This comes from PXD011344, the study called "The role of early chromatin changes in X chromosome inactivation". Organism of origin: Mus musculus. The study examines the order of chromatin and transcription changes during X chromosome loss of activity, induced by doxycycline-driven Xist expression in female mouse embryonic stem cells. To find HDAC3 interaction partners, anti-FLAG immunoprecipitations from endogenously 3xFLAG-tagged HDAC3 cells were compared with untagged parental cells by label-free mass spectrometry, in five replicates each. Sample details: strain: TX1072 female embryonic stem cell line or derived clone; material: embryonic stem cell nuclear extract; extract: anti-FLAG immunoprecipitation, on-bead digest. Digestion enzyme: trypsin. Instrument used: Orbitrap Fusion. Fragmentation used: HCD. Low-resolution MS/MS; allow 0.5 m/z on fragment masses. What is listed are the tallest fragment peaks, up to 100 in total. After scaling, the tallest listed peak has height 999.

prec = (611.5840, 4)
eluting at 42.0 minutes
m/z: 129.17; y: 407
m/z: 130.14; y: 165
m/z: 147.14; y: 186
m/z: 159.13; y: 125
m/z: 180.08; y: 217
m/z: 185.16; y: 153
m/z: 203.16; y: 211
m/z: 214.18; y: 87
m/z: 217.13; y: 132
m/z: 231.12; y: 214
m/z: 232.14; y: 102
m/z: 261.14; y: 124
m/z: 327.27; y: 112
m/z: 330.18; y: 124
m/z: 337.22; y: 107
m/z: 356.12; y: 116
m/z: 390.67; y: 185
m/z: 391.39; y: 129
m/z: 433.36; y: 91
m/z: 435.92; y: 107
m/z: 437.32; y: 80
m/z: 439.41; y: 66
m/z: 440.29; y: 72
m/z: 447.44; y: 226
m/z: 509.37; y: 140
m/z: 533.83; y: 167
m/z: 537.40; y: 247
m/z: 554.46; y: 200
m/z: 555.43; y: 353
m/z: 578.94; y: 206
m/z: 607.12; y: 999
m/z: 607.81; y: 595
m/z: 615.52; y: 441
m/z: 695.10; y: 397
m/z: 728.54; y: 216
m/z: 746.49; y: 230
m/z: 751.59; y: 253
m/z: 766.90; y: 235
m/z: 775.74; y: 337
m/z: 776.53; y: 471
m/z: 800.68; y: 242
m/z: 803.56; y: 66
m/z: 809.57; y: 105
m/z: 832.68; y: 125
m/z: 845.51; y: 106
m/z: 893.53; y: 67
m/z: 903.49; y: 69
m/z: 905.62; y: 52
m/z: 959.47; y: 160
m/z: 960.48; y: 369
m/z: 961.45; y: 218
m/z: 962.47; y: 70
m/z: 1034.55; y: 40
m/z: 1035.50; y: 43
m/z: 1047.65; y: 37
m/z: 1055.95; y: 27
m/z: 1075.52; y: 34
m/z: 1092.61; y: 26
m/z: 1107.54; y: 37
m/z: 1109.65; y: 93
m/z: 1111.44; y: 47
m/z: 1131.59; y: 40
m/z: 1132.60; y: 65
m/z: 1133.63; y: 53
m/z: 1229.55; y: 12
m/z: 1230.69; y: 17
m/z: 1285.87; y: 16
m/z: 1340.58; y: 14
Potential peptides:
#1 RVAPLKDLPINDEHVTAGPSWK, probability 90%
Chemical formula: C110H175N31O32; Calculated mass: 2442.3019 Da; Error: +2.0 ppm; Explained intensity: 40%; Cleavages seen: 10 of 21; Protein match: Cyclin-A2 (Ccna2, P51943); Residues: 62-83; Protein's organism: Mus musculus; Precursor neutral mass: 2442.307 Da; Stretches of unproven order: R1-A3, P4-L5, K6-D7, P9-I10, N11-D12, E13-H14, T16-S20
Annotation: [(129.17, "a1 or y1-H2O"), (147.14, "y1"), (159.13, "Imm-W"), (327.27, "b3"), (390.67, "b7^2+"), (447.44, "b8^2+"), (509.37, "a5"), (533.83, "b14^3+"), (537.40, "b5"), (555.43, "y15^3+"), (607.12, "precursor-H2O^4+"), (728.54, "y7-H2O"), (746.49, "y7"), (766.90, "y14-H2O^2+ or b21^3+"), (775.74, "y14^2+"), (832.68, "y15^2+"), (845.51, "y8"), (893.53, "b8"), (1055.95, "b20^2+"), (1111.44, "y10"), (1340.58, "y12")]